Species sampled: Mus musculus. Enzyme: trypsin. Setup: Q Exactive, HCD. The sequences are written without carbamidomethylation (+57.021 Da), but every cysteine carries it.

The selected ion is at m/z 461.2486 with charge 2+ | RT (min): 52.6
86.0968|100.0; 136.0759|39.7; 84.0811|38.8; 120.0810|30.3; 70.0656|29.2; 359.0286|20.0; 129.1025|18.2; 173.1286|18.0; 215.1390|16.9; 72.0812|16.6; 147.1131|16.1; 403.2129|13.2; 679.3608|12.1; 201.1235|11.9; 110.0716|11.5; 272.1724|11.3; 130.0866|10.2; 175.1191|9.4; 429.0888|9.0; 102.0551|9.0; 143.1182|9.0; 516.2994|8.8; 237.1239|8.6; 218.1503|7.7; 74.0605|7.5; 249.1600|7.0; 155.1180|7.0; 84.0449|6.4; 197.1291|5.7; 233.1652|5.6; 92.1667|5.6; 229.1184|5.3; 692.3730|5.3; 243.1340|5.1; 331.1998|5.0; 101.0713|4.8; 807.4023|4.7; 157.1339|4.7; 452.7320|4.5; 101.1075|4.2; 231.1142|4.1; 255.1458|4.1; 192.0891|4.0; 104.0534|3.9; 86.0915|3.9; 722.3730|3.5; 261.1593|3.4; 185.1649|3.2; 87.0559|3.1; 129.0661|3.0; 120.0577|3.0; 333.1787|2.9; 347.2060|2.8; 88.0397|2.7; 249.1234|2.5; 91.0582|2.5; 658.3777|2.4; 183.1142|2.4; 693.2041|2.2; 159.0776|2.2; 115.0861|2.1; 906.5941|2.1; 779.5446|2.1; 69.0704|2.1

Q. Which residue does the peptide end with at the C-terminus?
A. Residue: arginine (R).

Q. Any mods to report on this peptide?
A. No.

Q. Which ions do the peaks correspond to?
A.
- y1, 175.1191
- y2, 272.1724
- y3, 403.2129
- y4, 516.2994
- y5, 679.3608
- b2, 243.1340
- y2-NH3, 255.1458
- a1, 102.0551
- a2, 215.1390
- precursor-NH3++, 452.7320
- immonium P, 70.0656
- immonium E-H2O, 84.0449
- immonium L/I, 86.0968
- immonium M, 104.0534
- immonium Y, 136.0759

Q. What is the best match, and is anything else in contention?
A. ELYIMPR
Reliability: 0.98